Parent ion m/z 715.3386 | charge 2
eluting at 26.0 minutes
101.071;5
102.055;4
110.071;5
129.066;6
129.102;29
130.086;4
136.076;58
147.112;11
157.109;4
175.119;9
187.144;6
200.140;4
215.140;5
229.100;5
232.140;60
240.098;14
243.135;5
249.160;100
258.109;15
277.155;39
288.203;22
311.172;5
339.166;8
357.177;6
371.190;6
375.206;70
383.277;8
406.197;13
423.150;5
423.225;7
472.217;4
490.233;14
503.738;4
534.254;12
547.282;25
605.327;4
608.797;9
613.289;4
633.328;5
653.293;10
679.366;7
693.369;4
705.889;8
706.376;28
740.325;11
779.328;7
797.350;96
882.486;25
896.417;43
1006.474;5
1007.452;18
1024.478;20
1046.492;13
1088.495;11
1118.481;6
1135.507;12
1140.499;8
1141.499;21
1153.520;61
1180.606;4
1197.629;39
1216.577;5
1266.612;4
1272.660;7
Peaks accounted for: {"a2": 249.160, "y7": 797.350, "y3": 375.206, "y10": 1153.520, "Imm-Y": 136.076, "y8": 896.417, "b2": 277.155, "y1-H2O": 129.102, "y9": 1024.478, "y9-NH3": 1007.452, "int(EQ)": 258.109, "y4": 490.233, "int(EQ-H2O)": 240.098, "b3": 406.197, "b4": 534.254, "y6": 740.325, "y1": 147.112, "y5": 653.293, "int(EQV-H2O)": 339.166, "int(IEQ)": 371.190, "int(EQV)": 357.177, "int(PM)": 229.100, "Imm-Q": 101.071, "int(IE-CO)": 215.140, "int(GSYD)": 423.150, "int(IE)": 243.135, "y9-H2O": 1006.474, "b5": 633.328, "y1-NH3": 130.086, "Imm-E": 102.055, "y9-H2O²⁺": 503.738, "y11": 1266.612, "a5": 605.327}
Top hit: YIEQVGSYDPMK - 0.99
Molecular formula: C64H96N14O21S
Calculated mass: 1428.6595 Da
Matched intensity: 65%
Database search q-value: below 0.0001
Protein's organism: Akkermansia muciniphila
Neutral mass: 1428.663 Da
Stretches of unproven order: P10-M11

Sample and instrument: Organism(s): Akkermansia muciniphila ATCC BAA-835. Experimental condition: strain: MucT (ATCC BAA-835); material: cells; medium: basal medium; treatment: vehicle control; time: 21 h. Proteins were cut into peptides with trypsin. Setup: Orbitrap Exploris 480, HCD.